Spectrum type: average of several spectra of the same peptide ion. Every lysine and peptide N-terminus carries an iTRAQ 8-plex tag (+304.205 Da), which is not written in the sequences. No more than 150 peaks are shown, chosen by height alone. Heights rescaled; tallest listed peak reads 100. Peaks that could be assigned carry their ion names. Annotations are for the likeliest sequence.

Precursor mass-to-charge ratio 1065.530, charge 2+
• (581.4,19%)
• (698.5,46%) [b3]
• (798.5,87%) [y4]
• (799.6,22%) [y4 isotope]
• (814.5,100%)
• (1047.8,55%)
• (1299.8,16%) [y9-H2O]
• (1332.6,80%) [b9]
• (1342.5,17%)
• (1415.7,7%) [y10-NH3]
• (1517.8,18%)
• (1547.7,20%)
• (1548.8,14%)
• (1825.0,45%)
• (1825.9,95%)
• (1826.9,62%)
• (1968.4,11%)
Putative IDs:
1. YTEN[Deamidated]GMSEDLAYK, low, 60%

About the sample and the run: Sample species: Arabidopsis thaliana. Precursors were fragmented using CID. Low-resolution MS/MS; allow 0.5 m/z on fragment masses.